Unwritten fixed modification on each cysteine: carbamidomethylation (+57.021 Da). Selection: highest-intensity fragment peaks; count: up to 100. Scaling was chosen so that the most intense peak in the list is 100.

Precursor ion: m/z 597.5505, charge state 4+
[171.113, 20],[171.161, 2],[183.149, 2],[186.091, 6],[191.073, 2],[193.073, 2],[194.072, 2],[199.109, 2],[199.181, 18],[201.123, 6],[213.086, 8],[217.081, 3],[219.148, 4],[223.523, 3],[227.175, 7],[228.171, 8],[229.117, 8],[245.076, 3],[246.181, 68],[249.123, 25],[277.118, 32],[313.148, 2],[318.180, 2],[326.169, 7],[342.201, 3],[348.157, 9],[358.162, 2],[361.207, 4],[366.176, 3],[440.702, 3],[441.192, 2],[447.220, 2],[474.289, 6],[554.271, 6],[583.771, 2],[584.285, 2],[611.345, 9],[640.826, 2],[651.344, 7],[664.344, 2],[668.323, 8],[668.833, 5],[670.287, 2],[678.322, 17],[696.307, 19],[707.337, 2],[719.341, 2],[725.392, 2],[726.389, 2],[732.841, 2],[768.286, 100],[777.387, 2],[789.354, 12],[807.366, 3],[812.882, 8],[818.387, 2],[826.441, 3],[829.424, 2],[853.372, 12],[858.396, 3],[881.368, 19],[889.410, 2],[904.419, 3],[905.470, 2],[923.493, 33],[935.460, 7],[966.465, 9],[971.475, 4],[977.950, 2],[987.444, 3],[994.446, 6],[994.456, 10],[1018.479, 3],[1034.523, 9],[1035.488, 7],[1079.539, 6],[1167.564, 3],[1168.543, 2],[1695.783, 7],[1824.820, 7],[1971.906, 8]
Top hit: AVFEAPDILLLDEPTNHLDVK plus a calcium ion in place of two protons (+37.947 Da), site not determined (prob. 0.90)
Neutral mass: 2386.173 Da
Annotation: b2 = 171.113; internal PT = 199.109; internal IL-CO = 199.181; internal LD-CO = 201.123; internal DE-CO = 217.081; internal IL = 227.175; y2-H2O = 228.171; internal LD = 229.117; internal DE = 245.076; y2 = 246.181; internal FE-CO = 249.123; internal FE = 277.118; internal PTN = 313.148; b3 = 318.180; internal LLD = 342.201; internal FEA = 348.157; internal LDE = 358.162; y3 = 361.207; internal HLD = 366.176; b4 = 447.220; y4 = 474.289; y10++ = 584.285; y5 = 611.345; y11++ = 640.826; internal PTNHLD = 678.322; y6 = 725.392; b7 = 768.286; y7 = 826.441; a8 = 853.372; b8 = 881.368; y8-H2O = 905.470; y8 = 923.493; y16++ = 935.460; a9 = 966.465; b9 = 994.456; y9-H2O = 1034.523; y10 = 1167.564

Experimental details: The sample material stems from Verticillium dahliae JR2. Sample conditions: strain: JR2; material: mycelium; medium: simulated xylem medium; time: 2 days; extract: GFP pull-down eluate. Peptides were produced with trypsin as the protease. Acquisition instrument: Q Exactive HF. The software merged each recognised isotope cluster into one peak at charge 1.